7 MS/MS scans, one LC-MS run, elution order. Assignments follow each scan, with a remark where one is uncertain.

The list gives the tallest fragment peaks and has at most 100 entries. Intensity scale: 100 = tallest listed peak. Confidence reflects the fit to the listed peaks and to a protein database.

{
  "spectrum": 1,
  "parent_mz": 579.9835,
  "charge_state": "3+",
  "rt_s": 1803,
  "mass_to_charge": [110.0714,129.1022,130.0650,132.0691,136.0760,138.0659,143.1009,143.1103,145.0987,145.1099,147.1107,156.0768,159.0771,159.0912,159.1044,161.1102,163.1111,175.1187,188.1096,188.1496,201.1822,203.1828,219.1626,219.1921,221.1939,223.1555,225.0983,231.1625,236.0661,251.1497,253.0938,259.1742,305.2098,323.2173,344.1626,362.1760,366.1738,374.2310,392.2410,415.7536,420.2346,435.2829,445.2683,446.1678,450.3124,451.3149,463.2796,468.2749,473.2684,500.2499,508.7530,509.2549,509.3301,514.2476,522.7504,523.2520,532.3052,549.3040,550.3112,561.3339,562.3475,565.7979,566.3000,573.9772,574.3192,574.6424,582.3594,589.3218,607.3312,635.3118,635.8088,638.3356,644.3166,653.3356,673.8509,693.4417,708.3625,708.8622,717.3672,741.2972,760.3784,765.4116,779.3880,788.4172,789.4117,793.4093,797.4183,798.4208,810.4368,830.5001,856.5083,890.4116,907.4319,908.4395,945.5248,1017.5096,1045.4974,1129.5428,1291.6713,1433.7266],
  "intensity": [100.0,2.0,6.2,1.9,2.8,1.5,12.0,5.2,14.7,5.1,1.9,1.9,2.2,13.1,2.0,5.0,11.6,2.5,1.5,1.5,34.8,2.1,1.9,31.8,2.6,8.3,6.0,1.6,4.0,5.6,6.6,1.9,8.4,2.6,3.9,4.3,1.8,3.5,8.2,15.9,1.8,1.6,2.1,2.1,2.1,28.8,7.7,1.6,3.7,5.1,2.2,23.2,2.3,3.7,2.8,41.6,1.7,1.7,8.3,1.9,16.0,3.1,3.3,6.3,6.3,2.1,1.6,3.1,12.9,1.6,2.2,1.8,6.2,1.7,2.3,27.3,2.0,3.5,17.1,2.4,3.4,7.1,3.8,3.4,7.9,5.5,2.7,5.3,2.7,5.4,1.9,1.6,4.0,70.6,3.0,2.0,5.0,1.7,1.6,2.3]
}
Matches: no reliable match

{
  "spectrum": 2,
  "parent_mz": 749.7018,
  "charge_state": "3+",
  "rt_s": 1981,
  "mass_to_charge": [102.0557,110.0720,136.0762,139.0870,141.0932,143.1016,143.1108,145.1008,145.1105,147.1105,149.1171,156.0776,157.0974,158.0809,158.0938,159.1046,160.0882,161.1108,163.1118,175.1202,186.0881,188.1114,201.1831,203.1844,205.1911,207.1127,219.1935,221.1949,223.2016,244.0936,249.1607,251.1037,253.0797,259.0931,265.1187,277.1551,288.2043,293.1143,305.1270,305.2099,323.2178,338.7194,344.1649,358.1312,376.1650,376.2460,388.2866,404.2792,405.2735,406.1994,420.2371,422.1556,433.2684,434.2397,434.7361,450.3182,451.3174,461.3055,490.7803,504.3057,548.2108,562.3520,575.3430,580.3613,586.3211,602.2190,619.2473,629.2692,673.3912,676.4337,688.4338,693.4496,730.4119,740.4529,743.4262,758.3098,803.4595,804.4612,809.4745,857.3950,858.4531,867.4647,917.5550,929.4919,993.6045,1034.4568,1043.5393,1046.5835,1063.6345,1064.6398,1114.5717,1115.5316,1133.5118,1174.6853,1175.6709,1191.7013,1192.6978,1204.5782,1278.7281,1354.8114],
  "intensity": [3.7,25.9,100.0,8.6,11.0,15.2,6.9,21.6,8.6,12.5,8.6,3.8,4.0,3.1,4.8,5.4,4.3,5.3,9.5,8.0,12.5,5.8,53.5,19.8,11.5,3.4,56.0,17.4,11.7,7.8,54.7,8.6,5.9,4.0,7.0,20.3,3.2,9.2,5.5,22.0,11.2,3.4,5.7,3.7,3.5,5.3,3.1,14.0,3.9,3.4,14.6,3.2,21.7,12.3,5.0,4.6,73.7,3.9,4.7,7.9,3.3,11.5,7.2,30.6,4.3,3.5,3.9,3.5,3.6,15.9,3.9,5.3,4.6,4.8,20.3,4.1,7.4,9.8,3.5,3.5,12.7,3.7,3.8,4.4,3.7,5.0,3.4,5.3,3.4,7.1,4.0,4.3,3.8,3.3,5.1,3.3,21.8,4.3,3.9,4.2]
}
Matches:
1. IYEEFNHTVANADYEK[iTRAQ8plex]	very strong, 99%
PTMs: an iTRAQ 8-plex tag on K16 | Calculated monoisotopic mass: 2246.0798 Da | Share of listed intensity explained: 36% | Bond coverage: 10 of 15
Assigned peaks:
136.08 Imm-Y
451.32 y1
249.16 a2
580.36 y2
110.07 Imm-H
277.16 b2
743.43 y3
858.45 y4
562.35 y2-H2O
1034.46 b8
929.49 y5
1115.53 b9-H2O
1204.58 b10
1114.57 y7
102.06 Imm-E
1043.54 y6
406.20 b3
422.16 int. YEE

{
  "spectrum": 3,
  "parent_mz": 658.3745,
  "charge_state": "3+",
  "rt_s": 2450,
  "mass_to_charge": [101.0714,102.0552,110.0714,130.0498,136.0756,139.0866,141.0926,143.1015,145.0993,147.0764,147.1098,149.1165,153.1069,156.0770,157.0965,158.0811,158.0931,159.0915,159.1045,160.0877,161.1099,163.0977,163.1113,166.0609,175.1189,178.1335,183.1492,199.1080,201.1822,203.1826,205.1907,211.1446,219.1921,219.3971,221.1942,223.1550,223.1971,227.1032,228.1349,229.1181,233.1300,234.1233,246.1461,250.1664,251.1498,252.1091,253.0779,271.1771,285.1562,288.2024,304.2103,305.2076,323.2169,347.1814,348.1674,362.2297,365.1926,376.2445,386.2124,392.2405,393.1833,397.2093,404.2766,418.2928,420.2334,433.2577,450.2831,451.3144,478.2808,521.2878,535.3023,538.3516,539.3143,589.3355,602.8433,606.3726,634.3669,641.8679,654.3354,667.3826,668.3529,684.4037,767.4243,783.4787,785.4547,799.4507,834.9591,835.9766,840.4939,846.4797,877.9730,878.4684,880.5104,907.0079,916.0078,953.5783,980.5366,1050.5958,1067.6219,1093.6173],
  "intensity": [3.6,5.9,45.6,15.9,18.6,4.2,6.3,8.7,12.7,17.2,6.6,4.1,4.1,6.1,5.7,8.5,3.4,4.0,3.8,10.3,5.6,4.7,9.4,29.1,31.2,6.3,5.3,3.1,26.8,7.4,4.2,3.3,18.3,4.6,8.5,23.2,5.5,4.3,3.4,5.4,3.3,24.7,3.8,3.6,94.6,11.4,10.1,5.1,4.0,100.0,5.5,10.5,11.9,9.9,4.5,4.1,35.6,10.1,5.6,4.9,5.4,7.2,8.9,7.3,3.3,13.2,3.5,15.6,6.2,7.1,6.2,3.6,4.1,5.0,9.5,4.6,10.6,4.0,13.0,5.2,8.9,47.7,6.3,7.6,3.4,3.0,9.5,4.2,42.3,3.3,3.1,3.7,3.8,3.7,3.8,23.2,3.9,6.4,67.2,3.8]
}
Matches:
1. [iTRAQ8plex]-AYEVLIDEEK[iTRAQ8plex]R	moderate, 80%
Assigned peaks:
175.12 y1
136.08 Imm-Y
433.26 y4++
376.24 b1
668.35 b3
767.42 b4
102.06 Imm-E
304.21 y2++
539.31 b2
980.54 y5
1093.62 y6
880.51 b5
158.09 y1-NH3
799.45 y10++

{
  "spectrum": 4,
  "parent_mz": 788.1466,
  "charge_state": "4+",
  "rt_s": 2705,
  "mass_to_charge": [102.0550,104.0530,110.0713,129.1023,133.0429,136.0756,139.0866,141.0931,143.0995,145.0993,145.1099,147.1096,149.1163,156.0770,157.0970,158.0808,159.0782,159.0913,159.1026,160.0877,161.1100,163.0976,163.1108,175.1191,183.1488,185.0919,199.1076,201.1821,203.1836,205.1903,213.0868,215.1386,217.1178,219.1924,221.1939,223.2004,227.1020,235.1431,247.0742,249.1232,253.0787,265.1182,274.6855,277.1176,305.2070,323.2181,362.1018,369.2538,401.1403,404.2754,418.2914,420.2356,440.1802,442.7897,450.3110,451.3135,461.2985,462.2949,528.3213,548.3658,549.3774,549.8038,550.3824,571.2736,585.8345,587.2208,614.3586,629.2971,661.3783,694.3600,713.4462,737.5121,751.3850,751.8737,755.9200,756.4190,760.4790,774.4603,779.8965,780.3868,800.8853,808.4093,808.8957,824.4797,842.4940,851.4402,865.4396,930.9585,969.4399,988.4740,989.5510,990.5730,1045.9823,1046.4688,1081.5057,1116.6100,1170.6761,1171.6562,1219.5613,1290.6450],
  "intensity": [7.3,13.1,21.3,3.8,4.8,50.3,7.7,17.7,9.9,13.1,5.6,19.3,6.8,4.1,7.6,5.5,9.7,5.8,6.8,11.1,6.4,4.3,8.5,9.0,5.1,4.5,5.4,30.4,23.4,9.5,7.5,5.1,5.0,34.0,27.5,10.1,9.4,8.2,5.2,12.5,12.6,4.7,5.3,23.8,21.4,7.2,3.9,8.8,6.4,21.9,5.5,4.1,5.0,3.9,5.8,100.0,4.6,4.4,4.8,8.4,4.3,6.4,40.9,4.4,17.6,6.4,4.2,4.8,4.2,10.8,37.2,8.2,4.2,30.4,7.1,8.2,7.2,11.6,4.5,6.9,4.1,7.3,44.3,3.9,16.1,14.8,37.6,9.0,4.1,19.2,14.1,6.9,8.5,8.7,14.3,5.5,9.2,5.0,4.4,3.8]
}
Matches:
1. [iTRAQ8plex]-K[iTRAQ8plex]FGNN[Deamidated]GC[Carbamidomethyl]N[Deamidated]GGLMDNAFEYVK[iTRAQ8plex]	very strong, 98%
PTMs: an iTRAQ 8-plex tag on the N-terminus, an iTRAQ 8-plex tag on K1, deamidation on N5, carbamidomethylation on C7, deamidation on N8 and an iTRAQ 8-plex tag on K20 | Calculated monoisotopic mass: 3148.5726 Da | Share of listed intensity explained: 46% | Bond coverage: 17 of 19
Assigned peaks:
451.31 y1
136.08 Imm-Y
808.90 b10++
550.38 y2
865.44 b11++
713.45 y3
751.87 b8++
277.12 int. FE
988.47 b13++
585.83 b5++
842.49 y4
989.55 y5
104.05 Imm-M
249.12 int. FE-CO
694.36 b7++
1170.68 b5
930.96 b12++
369.25 b1++
737.51 b1
102.06 Imm-E
780.39 b9++
247.07 int. MD
440.18 int. FEY
528.32 b4++
133.04 Imm-C(cam)
462.29 b3-H2O++
614.36 b6++
824.48 y4-H2O
442.79 b2++

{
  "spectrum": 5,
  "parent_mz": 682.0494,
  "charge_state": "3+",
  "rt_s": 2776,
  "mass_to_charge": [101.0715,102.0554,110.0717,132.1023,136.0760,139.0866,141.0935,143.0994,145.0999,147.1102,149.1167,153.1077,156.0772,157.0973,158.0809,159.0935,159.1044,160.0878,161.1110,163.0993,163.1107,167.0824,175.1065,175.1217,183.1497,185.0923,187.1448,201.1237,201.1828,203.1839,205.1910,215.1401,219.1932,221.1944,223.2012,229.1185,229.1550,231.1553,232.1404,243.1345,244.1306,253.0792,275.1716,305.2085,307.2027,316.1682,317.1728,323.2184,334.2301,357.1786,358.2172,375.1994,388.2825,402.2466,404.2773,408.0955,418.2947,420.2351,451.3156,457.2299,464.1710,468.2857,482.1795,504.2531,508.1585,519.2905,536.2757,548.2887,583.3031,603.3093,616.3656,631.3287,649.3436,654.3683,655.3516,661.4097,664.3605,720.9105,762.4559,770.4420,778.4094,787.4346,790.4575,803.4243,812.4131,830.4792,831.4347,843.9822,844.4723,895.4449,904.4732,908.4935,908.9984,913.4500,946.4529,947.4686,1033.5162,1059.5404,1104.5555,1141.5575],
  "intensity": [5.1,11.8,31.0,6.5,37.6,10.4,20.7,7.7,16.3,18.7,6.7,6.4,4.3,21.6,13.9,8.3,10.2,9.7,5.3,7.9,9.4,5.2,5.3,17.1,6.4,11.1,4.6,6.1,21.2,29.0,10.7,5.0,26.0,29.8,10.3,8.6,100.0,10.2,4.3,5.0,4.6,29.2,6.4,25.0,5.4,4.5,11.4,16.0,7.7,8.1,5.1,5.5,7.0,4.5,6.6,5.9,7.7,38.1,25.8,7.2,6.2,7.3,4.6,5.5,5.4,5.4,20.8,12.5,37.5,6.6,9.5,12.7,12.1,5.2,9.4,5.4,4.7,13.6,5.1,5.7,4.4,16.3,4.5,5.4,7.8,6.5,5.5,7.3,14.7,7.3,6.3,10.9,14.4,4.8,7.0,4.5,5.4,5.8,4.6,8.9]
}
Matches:
1. [iTRAQ8plex]-DQTYTLDK[iTRAQ8plex]LEPL	very strong, 99%
PTMs: an iTRAQ 8-plex tag on the N-terminus and an iTRAQ 8-plex tag on K8 | Calculated monoisotopic mass: 2043.1349 Da | Share of listed intensity explained: 27% | Bond coverage: 10 of 11
Assigned peaks:
229.16 y2
420.24 b1
136.08 Imm-Y
787.43 b8++
909.00 b10++ M+1
631.33 b3-H2O
548.29 b2
649.34 b3
102.06 Imm-E
908.49 b10++
1141.56 b7
812.41 b4
843.98 b9++
895.44 b5-H2O
132.10 y1
101.07 Imm-Q
913.45 b5
790.46 int. DK[iTRAQ8plex]LE

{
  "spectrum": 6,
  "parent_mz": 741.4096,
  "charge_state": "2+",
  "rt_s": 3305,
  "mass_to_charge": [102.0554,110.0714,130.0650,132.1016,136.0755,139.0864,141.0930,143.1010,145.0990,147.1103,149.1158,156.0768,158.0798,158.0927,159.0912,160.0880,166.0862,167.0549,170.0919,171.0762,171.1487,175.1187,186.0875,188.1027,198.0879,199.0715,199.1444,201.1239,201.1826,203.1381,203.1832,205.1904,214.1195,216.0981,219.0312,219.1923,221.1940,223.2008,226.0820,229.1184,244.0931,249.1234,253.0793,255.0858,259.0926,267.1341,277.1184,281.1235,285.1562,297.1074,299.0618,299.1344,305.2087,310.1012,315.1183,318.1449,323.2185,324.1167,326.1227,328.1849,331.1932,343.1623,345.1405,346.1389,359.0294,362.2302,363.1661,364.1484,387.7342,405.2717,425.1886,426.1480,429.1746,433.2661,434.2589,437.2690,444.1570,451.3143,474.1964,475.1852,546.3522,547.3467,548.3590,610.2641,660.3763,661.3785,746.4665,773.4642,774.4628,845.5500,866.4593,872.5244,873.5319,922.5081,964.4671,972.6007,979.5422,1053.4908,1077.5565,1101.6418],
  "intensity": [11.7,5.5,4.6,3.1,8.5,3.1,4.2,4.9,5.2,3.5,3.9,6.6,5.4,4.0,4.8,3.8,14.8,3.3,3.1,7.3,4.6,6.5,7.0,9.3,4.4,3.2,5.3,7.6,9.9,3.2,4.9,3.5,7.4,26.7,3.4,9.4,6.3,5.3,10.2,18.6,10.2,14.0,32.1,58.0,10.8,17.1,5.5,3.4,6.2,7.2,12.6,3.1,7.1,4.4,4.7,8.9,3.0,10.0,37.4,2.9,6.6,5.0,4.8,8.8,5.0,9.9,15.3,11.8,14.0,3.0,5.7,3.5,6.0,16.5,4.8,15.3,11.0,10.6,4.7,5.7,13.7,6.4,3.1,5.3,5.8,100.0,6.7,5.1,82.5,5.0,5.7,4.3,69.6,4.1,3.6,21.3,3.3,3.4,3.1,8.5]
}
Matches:
1. [iTRAQ8plex]-GALDIVVENTF	very strong, 99%
PTMs: an iTRAQ 8-plex tag on the N-terminus | Calculated monoisotopic mass: 1480.8080 Da | Share of listed intensity explained: 41% | Bond coverage: 10 of 10
Assigned peaks:
661.38 b4
774.46 b5
873.53 b6
972.60 b7
267.13 y2
433.27 b2
363.17 y3-H2O
166.09 y1
249.12 y2-H2O
546.35 b3
364.15 y3-NH3
102.06 Imm-E
362.23 b1
1101.64 b8
305.21 intact tag
746.47 a5
343.16 int. VEN
345.14 int. ENT
405.27 a2
328.18 int. DIV

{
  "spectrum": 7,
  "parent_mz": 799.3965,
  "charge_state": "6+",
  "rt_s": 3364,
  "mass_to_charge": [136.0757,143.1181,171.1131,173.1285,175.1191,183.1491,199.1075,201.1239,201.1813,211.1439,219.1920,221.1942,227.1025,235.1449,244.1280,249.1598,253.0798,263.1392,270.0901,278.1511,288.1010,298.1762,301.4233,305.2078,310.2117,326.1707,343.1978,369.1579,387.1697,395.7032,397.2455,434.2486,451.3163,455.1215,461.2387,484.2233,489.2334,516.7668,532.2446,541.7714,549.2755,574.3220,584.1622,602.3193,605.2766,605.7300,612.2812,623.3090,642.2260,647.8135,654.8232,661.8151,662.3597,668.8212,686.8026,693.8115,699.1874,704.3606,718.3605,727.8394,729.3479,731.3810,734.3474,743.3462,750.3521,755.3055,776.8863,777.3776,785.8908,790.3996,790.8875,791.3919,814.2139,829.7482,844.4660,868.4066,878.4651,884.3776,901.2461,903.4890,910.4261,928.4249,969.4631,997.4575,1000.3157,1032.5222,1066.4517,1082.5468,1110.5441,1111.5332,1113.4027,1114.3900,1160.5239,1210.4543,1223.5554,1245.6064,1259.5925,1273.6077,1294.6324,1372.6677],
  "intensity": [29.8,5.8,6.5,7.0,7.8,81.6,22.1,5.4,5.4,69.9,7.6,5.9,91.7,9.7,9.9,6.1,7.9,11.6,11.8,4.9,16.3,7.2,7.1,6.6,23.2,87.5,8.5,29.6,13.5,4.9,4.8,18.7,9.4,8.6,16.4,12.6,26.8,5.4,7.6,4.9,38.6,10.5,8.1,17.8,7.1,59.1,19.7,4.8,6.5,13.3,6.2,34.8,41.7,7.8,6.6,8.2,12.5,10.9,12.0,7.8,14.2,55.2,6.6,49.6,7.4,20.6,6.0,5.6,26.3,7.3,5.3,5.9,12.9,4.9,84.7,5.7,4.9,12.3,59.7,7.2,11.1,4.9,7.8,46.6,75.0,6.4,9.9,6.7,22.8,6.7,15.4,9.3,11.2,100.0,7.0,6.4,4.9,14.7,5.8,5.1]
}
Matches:
1. [iTRAQ8plex]-GNEQGLEFDLVVAVTDGAADAALDGLHENTEFNHYGAHGK[iTRAQ8plex] with an M+1 precursor	very weak, 30%
2. [iTRAQ8plex]-GNEQGLEFDLVVAVTDGAADAALDGLHENTEFN[Deamidated]HYGAHGK[iTRAQ8plex]	very weak, 10%
3. [iTRAQ8plex]-GNEQGLEFDLVVAVTDGAADAALDGLHEN[Deamidated]TEFNHYGAHGK[iTRAQ8plex]	very weak, 5%
Assigned peaks (top candidate):
136.08 Imm-Y
451.32 y1
790.40 b5
903.49 b6
1032.52 b7
1294.63 b9

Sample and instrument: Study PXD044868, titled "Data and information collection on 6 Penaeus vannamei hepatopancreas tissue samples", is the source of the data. Organism of origin: Penaeus vannamei. Digestion of the proteins employed trypsin. Spectrometer: Q Exactive HF.